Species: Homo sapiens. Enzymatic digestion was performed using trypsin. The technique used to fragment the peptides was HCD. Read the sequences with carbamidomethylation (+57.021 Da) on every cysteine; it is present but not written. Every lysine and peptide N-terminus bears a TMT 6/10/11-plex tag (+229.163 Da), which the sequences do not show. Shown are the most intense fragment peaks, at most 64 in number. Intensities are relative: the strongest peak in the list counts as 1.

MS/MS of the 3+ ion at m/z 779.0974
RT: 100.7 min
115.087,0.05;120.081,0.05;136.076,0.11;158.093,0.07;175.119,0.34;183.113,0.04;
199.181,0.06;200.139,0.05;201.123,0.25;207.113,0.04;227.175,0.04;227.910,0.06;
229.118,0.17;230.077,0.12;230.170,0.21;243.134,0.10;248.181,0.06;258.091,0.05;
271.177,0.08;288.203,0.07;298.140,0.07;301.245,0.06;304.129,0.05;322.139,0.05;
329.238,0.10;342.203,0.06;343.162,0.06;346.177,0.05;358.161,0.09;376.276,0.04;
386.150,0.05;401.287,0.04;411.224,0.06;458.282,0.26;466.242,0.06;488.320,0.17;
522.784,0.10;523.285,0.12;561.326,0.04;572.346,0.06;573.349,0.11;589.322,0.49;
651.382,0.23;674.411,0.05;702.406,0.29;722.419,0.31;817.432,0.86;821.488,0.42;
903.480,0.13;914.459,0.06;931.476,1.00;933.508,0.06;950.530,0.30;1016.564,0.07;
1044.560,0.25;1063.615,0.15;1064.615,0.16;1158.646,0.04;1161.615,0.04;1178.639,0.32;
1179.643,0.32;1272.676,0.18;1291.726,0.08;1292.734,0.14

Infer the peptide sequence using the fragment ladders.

Precursor m/z = 779.0974, charge = 3+, neutral mass = 2334.270 Da.

y fragments, read from the C-terminus, starting with one water and one proton (19.018):
y1 175.119: +156.101 = R
y2 288.203: +113.084 = L/I
y3 401.287: +113.084 = L/I
y4 488.320: +87.033 = S
y5 651.382: +163.062 = Y
y6 722.419: +71.037 = A
y7 821.488: +99.069 = V
y8 950.530: +129.042 = E
y9 1063.615: +113.085 = L/I
y10 1178.639: +115.024 = D
y11 1291.726: +113.087 = L/I
Interval from the last y ion to the full peptide (MH+): 1043.55 = a stretch of undetermined residues

Series: b; read from: N-terminus; start: a proton (1.007):
b1 329.238: +328.231 = V with the terminal +229.16
b2 458.282: +129.044 = E
b3 589.322: +131.040 = M
b4 702.406: +113.084 = L/I
b5 817.432: +115.026 = D
b6 931.476: +114.044 = N
b7 1044.560: +113.084 = L/I
b9 1272.676: +228.116 = a gap consistent with D + L/I, or E + V

Peptide: VEMLDNLLDIEVAYSLLR | calculated mass: 2334.271 Da. The steps do not tell L from I, so the letters chosen there are not shown by the ladders.

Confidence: confident, 99%
Identified fragments: 175.12 [y1] | 288.20 [y2] | 401.29 [y3] | 488.32 [y4] | 651.38 [y5] | 722.42 [y6] | 821.49 [y7] | 950.53 [y8] | 1063.62 [y9] | 1178.64 [y10] | 1291.73 [y11] | 329.24 [b1] | 458.28 [b2] | 589.32 [b3] | 702.41 [b4] | 817.43 [b5] | 931.48 [b6] | 1044.56 [b7] | 1272.68 [b9] | 158.09 [y1-17] | 271.18 [y2-17] | 933.51 [y8-17] | 1161.62 [y10-17] | 301.25 [a1] | 561.33 [a3] | 674.41 [a4] | 903.48 [a6] | 1016.56 [a7] | 183.11 [int SL-18] | 199.18 [int LL-28] | 201.12 [int SL] | 227.18 [int LL] | 229.12 [int LD] | 230.08 [int DN] | 243.13 [int IE] | 304.13 [int AYS-18] | 322.14 [int AYS] | 342.20 [int LLD] | 343.16 [int LDN] | 358.16 [int DIE] | 136.08 [imm. Y] | 230.17 [tag ion] | 1064.62 [y9 isotope] | 1179.64 [y10 isotope]